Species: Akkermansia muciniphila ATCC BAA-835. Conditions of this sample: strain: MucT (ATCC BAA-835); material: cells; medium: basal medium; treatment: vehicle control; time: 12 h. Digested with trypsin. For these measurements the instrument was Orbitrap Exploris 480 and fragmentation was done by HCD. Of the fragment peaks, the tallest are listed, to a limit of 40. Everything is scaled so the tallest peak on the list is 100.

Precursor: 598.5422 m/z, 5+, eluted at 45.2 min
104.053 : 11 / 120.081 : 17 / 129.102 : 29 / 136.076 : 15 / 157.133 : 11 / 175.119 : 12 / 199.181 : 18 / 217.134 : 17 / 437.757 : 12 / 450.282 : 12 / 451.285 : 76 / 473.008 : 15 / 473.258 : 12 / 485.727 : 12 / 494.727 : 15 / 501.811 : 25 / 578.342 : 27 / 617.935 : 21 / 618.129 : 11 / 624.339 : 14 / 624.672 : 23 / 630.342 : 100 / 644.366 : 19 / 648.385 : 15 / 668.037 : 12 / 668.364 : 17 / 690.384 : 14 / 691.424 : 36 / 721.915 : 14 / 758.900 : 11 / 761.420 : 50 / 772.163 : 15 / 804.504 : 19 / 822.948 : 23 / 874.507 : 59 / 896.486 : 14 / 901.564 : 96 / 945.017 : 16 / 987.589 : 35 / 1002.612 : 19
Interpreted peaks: 175.119: y1 | 450.282: y3 | 578.342: y4 | 691.424: y5 | 804.504: y6 | 901.564: y7 | 451.285: y7 2+ | 1002.612: y8 | 501.811: y8 2+ | 644.366: y11 2+ | 758.900: y13 2+ | 822.948: y14 2+ | 896.486: y15 2+ | 945.017: y16 2+ | 630.342: y16 3+ | 668.037: y17 3+ | 761.420: b7 | 874.507: b8 | 437.757: b8 2+ | 987.589: b9 | 217.134: y3-NH3 2+ | 157.133: a2 | 104.053: imm(M) | 120.081: imm(F)
First choice: ALKAFTELLLPFKDNPGMTPLLQFKR - 99%
Mods: none | Error: +2.5 ppm | Cleavages seen: 15 of 25 | From protein: TPR repeat-containing protein (Amuc_0316, B2UMV2) | Residues: 134-159 | Species: Akkermansia muciniphila